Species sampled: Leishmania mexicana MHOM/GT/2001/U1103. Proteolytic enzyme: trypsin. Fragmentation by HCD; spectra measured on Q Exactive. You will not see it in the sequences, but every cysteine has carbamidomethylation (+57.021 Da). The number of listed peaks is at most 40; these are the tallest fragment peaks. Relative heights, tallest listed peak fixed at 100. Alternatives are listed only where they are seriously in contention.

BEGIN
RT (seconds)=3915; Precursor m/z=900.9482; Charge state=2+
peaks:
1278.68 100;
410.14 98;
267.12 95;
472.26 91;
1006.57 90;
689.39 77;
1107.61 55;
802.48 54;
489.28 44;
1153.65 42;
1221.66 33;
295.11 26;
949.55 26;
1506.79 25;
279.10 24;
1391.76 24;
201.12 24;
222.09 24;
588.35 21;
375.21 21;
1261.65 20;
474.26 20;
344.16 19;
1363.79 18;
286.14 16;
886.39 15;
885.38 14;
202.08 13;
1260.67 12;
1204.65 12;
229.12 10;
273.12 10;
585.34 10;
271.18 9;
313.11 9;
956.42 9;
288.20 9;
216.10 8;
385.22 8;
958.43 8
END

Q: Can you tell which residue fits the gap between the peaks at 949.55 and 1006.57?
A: The step is 57.02; glycine (G) has residue mass 57.02 and matches it.

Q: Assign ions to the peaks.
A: 201.12 is internal-TV, 202.08 is internal-SN, 216.10 is internal-NT, 229.12 is internal-DL, 267.12 is a2, 271.18 is y2-NH3, 273.12 is internal-GNT, 279.10 is internal-YD, 286.14 is internal-DLG, 288.20 is y2, 295.11 is b2, 385.22 is y3-NH3, 410.14 is b3, 489.28 is y4, 588.35 is y5, 689.39 is y6, 802.48 is y7, 949.55 is y8, 1006.57 is y9, 1107.61 is y10, 1221.66 is y11, 1260.67 is y12-H2O, 1261.65 is y12-NH3, 1278.68 is y12, 1391.76 is y13, 1506.79 is y14

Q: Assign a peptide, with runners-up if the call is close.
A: MYDLGNTGFITVSNLR
Posterior probability: 0.99
Probably mixed in: ERPANAMDALGAASNQLLSGSAVPPMK/3 at m/z 899.46, with 375.21 is y3, 472.26 is y4, 885.38 is b8, 956.42 is b9